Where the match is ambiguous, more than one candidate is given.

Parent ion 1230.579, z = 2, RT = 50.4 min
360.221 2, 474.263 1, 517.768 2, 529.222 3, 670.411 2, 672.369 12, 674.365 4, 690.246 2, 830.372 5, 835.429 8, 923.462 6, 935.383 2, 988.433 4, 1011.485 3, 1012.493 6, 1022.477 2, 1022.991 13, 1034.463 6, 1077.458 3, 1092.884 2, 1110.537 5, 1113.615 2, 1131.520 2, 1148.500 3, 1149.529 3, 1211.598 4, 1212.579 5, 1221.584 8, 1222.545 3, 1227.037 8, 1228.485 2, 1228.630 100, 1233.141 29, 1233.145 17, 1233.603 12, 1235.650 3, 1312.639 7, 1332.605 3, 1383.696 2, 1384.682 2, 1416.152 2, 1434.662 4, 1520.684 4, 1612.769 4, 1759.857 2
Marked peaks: 672.369 y8 | 1221.584 precursor-H2O²⁺ | 835.429 y9 | 1312.639 y14 | 1110.537 y12 | 830.372 b8-H2O | 1520.684 b16-H2O | 1612.769 y18 | 988.433 b10-H2O | 1211.598 y13 | 1434.662 b15-NH3 | 1332.605 b14-H2O | 1148.500 b12 | 529.222 b5 | 1759.857 y19 | 1022.477 y22-NH3²⁺ | 1383.696 y15 | 360.221 y4 | 474.263 y6
Plausible peptides:
#1 [Acetyl]-ATQGEATFSAAATTTSSYPTGGVGGK 90%
Mods: acetylation on the N-terminus
Elemental formula: C104H162N28O41
Theoretical neutral mass: 2459.1452 Da
Matched intensity: 25%
Bond coverage: 11 of 25
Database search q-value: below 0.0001

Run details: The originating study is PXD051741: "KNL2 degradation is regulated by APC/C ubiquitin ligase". Taxon: Arabidopsis thaliana. Conditions of this sample: extract: IgG bead affinity purification, in-gel tryptic digest. Proteolysis was carried out with trypsin. What were the spectra measured on? maXis.